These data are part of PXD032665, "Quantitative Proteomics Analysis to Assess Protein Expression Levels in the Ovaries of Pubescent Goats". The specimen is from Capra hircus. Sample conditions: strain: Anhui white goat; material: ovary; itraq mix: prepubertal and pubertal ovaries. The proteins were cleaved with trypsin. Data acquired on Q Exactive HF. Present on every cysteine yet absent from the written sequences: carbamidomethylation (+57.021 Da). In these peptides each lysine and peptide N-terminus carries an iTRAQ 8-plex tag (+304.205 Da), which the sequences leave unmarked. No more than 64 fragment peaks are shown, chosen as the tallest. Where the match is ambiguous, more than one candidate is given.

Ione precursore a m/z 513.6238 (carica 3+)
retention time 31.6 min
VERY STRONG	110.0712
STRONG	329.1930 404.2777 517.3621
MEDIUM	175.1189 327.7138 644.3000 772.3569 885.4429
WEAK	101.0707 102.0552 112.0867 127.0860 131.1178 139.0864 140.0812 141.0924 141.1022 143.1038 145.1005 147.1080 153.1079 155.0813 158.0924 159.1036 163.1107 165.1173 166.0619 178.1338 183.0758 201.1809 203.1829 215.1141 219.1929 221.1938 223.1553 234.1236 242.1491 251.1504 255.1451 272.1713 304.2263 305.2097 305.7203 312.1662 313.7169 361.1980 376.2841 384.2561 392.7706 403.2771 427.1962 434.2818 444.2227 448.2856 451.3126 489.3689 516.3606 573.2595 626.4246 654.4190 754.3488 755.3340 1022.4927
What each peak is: 175.1189 -> y1, 272.1713 -> y2, 329.1930 -> y3, 444.2227 -> y4, 573.2595 -> y5, 644.3000 -> y6, 772.3569 -> y7, 885.4429 -> y8, 1022.4927 -> y9, 404.2777 -> b1, 517.3621 -> b2, 654.4190 -> b3, 327.7138 -> b3^2, 384.2561 -> b4^2, 448.2856 -> b5^2, 158.0924 -> y1-NH3, 255.1451 -> y2-NH3, 312.1662 -> y3-NH3, 427.1962 -> y4-NH3, 754.3488 -> y7-H2O, 755.3340 -> y7-NH3, 376.2841 -> a1, 489.3689 -> a2, 626.4246 -> a3, 127.0860 -> internal GP-CO, 155.0813 -> internal GP, 223.1553 -> internal IH-CO, 242.1491 -> internal IQ, 251.1504 -> internal IH, 101.0707 -> immonium Q, 102.0552 -> immonium E, 110.0712 -> immonium H, 112.0867 -> immonium R-NH3, 305.2097 -> cleaved tag
Leading candidate: VIHIQAEN[Deamidated]GPR (high, 99%)
Formula: C60[13C]7H111N20[15N]O20 | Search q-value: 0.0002 | Residues the ladder does not order: none